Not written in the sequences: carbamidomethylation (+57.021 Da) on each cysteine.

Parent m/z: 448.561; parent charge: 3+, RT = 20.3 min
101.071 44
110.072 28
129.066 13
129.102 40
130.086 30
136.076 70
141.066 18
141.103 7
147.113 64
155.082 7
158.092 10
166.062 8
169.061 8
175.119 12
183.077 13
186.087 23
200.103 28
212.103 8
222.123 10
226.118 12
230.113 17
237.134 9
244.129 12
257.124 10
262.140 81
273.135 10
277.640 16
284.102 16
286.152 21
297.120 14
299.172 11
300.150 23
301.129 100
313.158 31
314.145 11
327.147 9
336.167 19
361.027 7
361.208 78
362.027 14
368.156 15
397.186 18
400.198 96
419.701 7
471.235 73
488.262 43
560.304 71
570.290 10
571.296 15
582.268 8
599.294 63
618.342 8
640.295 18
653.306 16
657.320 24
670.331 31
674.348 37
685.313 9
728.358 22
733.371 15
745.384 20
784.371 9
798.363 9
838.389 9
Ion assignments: Imm-Q at 101.071 | Imm-H at 110.072 | y_1-H2O at 129.102 | y_1-NH3 at 130.086 | Imm-Y at 136.076 | y_1 at 147.113 | int. AN-CO at 158.092 | int. AN at 186.087 | int. AQ at 200.103 | int. HV at 237.134 | y_2-H2O at 244.129 | int. ANA at 257.124 | y_2 at 262.140 | a_2 at 273.135 | int. VAQ at 299.172 | b_5²⁺ at 300.150 | b_2 at 301.129 | int. QAN at 314.145 | y_3 at 361.208 | b_3 at 400.198 | b_4 at 471.235 | y_5 at 560.304 | a_5 at 571.296 | b_5-NH3 at 582.268 | b_5 at 599.294 | b_6-NH3 at 653.306 | y_6-NH3 at 657.320 | b_6 at 670.331 | y_6 at 674.348 | y_7-NH3 at 728.358 | y_7 at 745.384 | b_7 at 784.371 | b_8-NH3 at 838.389
First choice: YHVAQANAQVDK
Confidence: confident, 99%
Modifications: none
Bond coverage: 9 of 11
Source protein: DNA-directed RNA polymerase subunit beta (rpoB, A0ABX6EIZ4)
Position in protein: 626-637
Order not shown by the fragments: Y1-H2, A8-Q9

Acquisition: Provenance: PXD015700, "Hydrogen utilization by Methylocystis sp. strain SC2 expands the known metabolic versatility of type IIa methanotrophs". Sample from Methylocystis hydrogenophila. Sample details: strain: SC2; material: cells. Enzymatic digestion was performed using trypsin. Instrument: Q Exactive.